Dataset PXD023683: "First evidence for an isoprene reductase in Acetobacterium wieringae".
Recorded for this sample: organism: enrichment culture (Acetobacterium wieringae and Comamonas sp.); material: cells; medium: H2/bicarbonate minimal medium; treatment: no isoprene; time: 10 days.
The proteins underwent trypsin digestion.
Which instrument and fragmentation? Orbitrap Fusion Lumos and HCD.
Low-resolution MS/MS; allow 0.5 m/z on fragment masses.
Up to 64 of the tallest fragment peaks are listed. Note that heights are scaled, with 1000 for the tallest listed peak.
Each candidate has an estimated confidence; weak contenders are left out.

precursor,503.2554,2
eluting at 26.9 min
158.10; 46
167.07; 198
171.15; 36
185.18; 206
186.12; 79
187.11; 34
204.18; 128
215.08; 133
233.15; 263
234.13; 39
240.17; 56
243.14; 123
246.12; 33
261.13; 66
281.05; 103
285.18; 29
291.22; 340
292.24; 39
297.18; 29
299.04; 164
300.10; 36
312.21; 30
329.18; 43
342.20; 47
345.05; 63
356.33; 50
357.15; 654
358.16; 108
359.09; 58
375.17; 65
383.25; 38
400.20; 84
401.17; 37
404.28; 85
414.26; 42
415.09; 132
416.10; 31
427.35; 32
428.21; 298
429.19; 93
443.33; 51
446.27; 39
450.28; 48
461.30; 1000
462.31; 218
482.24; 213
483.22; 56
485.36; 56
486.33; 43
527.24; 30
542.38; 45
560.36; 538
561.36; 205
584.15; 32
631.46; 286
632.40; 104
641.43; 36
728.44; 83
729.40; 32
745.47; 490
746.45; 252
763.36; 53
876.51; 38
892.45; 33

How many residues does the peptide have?
It contains 10 residues.

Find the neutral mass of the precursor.
From (m/z − 1.00728) × 2 we get 1004.496 Da.

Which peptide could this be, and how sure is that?
EMNAVGLSGK (confidence 99%)

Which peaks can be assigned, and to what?
y(2) (204.18) | y(3) (291.22) | y(4) (404.28) | y(5) (461.30) | y(6) (560.36) | y(6)(2+) (281.05) | y(7) (631.46) | y(8) (745.47) | y(9) (876.51) | b(2) (261.13) | b(3) (375.17) | b(4) (446.27) | y(5)-H2O (443.33) | y(6)-H2O (542.38) | y(8)-NH3 (728.44) | b(2)-H2O (243.14) | b(3)-H2O (357.15) | b(4)-H2O (428.21) | b(5)-H2O (527.24) | a(2) (233.15) | y(5)+i (462.31) | y(6)+i (561.36) | y(7)+i (632.40) | y(8)-NH3+i (729.40) | y(8)+i (746.45)

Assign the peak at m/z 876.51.
Ion: y(9). m/z: 876.51. Corresponds to the last 9 residues (MNAVGLSGK), charge 1+.